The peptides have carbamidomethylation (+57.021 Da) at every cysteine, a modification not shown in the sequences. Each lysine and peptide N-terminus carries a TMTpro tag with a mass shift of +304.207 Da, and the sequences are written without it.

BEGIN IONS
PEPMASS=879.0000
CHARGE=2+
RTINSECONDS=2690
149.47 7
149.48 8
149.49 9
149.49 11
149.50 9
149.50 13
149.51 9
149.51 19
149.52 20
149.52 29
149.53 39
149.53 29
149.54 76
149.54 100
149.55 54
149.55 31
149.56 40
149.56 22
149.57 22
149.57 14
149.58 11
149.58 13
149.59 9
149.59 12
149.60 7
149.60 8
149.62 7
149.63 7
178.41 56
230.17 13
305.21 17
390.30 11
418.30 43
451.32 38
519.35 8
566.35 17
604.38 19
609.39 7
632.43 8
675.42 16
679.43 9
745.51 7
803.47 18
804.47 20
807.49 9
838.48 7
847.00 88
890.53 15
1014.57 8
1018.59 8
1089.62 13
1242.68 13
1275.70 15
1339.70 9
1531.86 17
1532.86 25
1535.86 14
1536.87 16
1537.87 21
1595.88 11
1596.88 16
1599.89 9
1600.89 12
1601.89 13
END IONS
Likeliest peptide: LWAQM[+15.9949]QIDK (90%)
Elemental formula: C67[13C]14H131N15[15N]4O21S
Error: +0.9 ppm
Matched intensity: 29%
Observed mass: 1755.985 Da
Order taken from the database: none
Fragment matches: intact tag at 305.21, a1 at 390.30, b1 at 418.30, y1 at 451.32, y2 at 566.35, b2 at 604.38, b3 at 675.42, y3 at 679.43, b4 at 803.47, y4 at 807.49, precursor-CH4SO++ at 847.00, y5-CH4SO at 890.53, b6-CH4SO at 1014.57, y6-CH4SO at 1018.59, y7-CH4SO at 1089.62, b8-CH4SO at 1242.68, y8-CH4SO at 1275.70, y8 at 1339.70

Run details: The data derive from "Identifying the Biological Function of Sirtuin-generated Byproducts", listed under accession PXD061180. The biological source of the sample is Homo sapiens. Proteins were digested with trypsin. These are HCD spectra acquired on Orbitrap Fusion Lumos.